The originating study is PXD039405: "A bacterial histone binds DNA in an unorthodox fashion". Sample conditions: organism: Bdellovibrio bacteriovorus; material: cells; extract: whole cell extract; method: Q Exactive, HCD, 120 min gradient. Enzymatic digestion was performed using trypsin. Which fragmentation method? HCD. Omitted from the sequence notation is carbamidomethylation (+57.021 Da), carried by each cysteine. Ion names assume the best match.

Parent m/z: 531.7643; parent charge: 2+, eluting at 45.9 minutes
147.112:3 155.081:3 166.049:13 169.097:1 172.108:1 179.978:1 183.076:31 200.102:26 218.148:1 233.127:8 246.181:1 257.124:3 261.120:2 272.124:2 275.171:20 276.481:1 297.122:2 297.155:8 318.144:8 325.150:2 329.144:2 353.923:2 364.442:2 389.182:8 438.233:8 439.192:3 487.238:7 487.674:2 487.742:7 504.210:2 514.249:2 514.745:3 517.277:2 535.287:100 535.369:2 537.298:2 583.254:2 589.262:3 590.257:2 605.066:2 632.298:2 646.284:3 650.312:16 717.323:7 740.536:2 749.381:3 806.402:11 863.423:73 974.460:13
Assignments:
147.112  y1
218.148  y2
275.171  y3
438.233  y4
535.287  y5
650.312  y6
749.381  y7
806.402  y8
863.423  y9
200.102  b2
257.124  b3
632.298  y6-H2O
974.460  y10-NH3
487.238  y10-H2O++
183.076  b2-NH3
172.108  a2
233.127  internal PY-CO
261.120  internal PY
272.124  internal GVD
318.144  internal PYG
329.144  internal GGVD
389.182  internal PYGA
487.742  y10-H2O++ M+1
Putative peptide: AQGGVDPYGAK, confident
Mods: none
Elemental formula: C46H71N13O16
Error: -0.1 ppm
Intensity explained: 82%
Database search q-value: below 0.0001
Protein match: Type II secretion system protein GspD (B9G79_10885, A0A1Z3N9B1)
Taxon: Bdellovibrio bacteriovorus